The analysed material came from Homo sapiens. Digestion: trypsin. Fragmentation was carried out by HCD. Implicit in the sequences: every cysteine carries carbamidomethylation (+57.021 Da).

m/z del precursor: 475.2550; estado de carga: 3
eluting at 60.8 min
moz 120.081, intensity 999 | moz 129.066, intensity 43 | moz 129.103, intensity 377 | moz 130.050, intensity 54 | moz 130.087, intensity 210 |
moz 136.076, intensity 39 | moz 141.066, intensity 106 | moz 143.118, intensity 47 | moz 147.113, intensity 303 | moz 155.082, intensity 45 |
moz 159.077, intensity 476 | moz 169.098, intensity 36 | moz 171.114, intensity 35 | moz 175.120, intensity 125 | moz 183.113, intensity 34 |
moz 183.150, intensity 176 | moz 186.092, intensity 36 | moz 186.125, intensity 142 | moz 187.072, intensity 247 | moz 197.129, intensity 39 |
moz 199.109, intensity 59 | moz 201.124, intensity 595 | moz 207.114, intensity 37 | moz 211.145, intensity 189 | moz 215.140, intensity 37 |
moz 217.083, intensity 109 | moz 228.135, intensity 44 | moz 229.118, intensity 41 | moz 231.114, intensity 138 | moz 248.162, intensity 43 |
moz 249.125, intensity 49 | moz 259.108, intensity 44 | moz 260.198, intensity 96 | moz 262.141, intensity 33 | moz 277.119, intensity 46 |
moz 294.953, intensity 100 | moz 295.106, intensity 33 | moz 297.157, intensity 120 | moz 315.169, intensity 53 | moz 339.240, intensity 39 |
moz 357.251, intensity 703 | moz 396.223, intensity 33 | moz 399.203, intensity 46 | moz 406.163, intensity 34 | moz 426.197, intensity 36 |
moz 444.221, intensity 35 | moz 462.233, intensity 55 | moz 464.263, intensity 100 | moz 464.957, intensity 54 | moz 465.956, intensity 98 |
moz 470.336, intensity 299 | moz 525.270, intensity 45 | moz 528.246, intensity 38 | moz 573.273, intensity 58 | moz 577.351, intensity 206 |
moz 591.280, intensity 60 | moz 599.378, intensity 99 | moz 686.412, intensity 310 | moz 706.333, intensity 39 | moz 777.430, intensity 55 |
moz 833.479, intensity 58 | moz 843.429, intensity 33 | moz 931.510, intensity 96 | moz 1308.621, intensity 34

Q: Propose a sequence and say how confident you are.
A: GKEFEFSQ[Deamidated]LPLK (99%)

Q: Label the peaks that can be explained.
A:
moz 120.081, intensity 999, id F immonium | moz 129.066, intensity 43, id unknown | moz 129.103, intensity 377, id y1-H2O | moz 130.050, intensity 54, id unknown | moz 130.087, intensity 210, id y1-NH3 |
moz 136.076, intensity 39, id unknown | moz 141.066, intensity 106, id unknown | moz 143.118, intensity 47, id unknown | moz 147.113, intensity 303, id y1 | moz 155.082, intensity 45, id unknown |
moz 159.077, intensity 476, id unknown | moz 169.098, intensity 36, id b2-NH3 | moz 171.114, intensity 35, id unknown | moz 175.120, intensity 125, id unknown | moz 183.113, intensity 34, id unknown |
moz 183.150, intensity 176, id int. LP-CO | moz 186.092, intensity 36, id unknown | moz 186.125, intensity 142, id b2 | moz 187.072, intensity 247, id unknown | moz 197.129, intensity 39, id unknown |
moz 199.109, intensity 59, id unknown | moz 201.124, intensity 595, id unknown | moz 207.114, intensity 37, id unknown | moz 211.145, intensity 189, id int. LP | moz 215.140, intensity 37, id unknown |
moz 217.083, intensity 109, id int. SQ[Deamidated] | moz 228.135, intensity 44, id unknown | moz 229.118, intensity 41, id unknown | moz 231.114, intensity 138, id unknown | moz 248.162, intensity 43, id unknown |
moz 249.125, intensity 49, id int. EF-CO | moz 259.108, intensity 44, id int. EF-H2O | moz 260.198, intensity 96, id y2 | moz 262.141, intensity 33, id unknown | moz 277.119, intensity 46, id int. EF |
moz 294.953, intensity 100, id unknown | moz 295.106, intensity 33, id unknown | moz 297.157, intensity 120, id b3-H2O | moz 315.169, intensity 53, id b3 | moz 339.240, intensity 39, id y3-H2O |
moz 357.251, intensity 703, id y3 | moz 396.223, intensity 33, id unknown | moz 399.203, intensity 46, id unknown | moz 406.163, intensity 34, id int. EFE | moz 426.197, intensity 36, id unknown |
moz 444.221, intensity 35, id b4-H2O | moz 462.233, intensity 55, id b4 | moz 464.263, intensity 100, id unknown | moz 464.957, intensity 54, id unknown | moz 465.956, intensity 98, id unknown |
moz 470.336, intensity 299, id y4 | moz 525.270, intensity 45, id unknown | moz 528.246, intensity 38, id unknown | moz 573.273, intensity 58, id b5-H2O | moz 577.351, intensity 206, id unknown |
moz 591.280, intensity 60, id b5 | moz 599.378, intensity 99, id y5 | moz 686.412, intensity 310, id y6 | moz 706.333, intensity 39, id unknown | moz 777.430, intensity 55, id unknown |
moz 833.479, intensity 58, id y7 | moz 843.429, intensity 33, id unknown | moz 931.510, intensity 96, id unknown | moz 1308.621, intensity 34, id unknown

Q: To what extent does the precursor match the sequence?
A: Error in ppm: +2.6 (calculated m/z 475.2538).

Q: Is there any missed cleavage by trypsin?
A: After K2; 1 in total.

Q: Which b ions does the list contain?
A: b2, b3, b4 and b5.